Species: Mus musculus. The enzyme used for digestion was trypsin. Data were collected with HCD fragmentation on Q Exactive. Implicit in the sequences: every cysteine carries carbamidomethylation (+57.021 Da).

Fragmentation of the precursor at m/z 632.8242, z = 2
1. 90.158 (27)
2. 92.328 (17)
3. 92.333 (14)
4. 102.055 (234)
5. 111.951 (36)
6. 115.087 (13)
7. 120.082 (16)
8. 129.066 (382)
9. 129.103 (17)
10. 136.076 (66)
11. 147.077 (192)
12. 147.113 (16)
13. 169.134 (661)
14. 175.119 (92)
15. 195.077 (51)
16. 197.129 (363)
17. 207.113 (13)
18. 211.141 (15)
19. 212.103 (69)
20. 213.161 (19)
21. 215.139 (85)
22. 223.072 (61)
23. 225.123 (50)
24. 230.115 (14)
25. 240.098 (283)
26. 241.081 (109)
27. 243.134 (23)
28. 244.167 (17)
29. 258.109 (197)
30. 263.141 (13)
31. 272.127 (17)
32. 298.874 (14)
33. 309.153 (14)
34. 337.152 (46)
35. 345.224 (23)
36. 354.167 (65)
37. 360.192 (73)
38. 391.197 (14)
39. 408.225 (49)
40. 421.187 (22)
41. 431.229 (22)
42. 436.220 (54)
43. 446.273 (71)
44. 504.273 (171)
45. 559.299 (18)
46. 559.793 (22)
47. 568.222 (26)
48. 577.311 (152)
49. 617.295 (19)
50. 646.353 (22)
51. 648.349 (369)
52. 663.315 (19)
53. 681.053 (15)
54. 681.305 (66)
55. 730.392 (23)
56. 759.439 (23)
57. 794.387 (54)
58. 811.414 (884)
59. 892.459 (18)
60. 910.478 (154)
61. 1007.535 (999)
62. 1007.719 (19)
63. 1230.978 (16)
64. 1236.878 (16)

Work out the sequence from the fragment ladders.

With a charge of 2+, the precursor at m/z 632.8242 amounts to 1263.634 Da as a neutral molecule.

The y series goes from the C-terminus, and its starting value is water plus a proton (19.018):
y1 175.119: +156.101 = R
y3 345.224: +170.105 = tentatively A + V, or G + L/I, order unknown
y4 446.273: +101.049 = T
y5 577.311: +131.038 = M
y6 648.349: +71.038 = A
y7 811.414: +163.065 = Y
y8 910.478: +99.064 = V
y9 1007.535: +97.057 = P
From the final y ion to the full peptide (MH+): 257.11 = tentatively A + W, or E + Q, order unknown

b ladder (N-terminus first), start = proton (1.007):
b2 258.109: +257.102 = tentatively A + W, or C(+57.02) + P, or E + Q, order unknown
b(n) 617.295: +359.186 = a stretch that the mass alone does not identify

The steps fix {257.102}PVYAMT{170.105}R, where a mass stands for residues that they leave open.

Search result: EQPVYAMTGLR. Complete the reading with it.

257.102: EQ, 257.101 by calculation
170.105: GL, 170.106 by calculation
Whole peptide: calculated 1263.628 Da, measured 1263.634.

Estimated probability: 99%
Labelled peaks: a1 102.06, imm. Y 136.08, PV-CO internal 169.13, y1 175.12, PV internal 197.13, a2 230.12, b2-H2O 240.10, b2-NH3 241.08, b2 258.11, VY internal 263.14, b3-H2O 337.15, y3 345.22, PVY internal 360.19, PVYA internal 431.23, b4-H2O 436.22, y4 446.27, y9++ 504.27, y5-H2O 559.30, y10-NH3++ 559.79, y5 577.31, b5 617.30, y6 648.35, PVYAMT internal 663.32, y7-NH3 794.39, y7 811.41, y8 910.48, y9 1007.54